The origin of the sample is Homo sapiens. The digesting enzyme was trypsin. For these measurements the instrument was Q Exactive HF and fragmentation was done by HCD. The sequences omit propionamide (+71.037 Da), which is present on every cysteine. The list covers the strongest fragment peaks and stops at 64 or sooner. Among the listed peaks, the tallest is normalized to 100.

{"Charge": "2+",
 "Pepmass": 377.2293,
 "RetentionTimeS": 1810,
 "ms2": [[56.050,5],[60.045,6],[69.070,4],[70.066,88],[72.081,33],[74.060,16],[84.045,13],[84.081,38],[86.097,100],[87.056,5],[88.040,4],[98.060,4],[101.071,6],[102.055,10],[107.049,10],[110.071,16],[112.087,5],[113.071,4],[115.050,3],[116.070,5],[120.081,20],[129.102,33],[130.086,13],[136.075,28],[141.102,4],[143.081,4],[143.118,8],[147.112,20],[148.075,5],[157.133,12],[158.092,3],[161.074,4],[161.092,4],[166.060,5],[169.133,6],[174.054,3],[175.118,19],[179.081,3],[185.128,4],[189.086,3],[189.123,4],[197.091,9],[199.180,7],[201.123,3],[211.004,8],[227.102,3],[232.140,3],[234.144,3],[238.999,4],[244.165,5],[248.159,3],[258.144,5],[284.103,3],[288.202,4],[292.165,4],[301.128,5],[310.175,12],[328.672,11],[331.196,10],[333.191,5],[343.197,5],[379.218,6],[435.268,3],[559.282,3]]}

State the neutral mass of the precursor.
752.444 Da, found by subtracting 1.00728 from the m/z and multiplying the difference by 2.

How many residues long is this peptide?
Peptide length = 7 residues.

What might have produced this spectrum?
(+42.01)-GLPLPSK
Match probability: 0.95

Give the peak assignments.
immonium S	60.045
immonium P	70.066
immonium K-NH3	84.081
immonium L/I	86.097
y1-H2O	129.102
y1-NH3	130.086
y1	147.112
a2	185.128
y2	234.144
b3-H2O	292.165
b3	310.175
y3	331.196

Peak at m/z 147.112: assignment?
m/z 147.112 corresponds to y1, i.e. the last residue (K), charge 1+.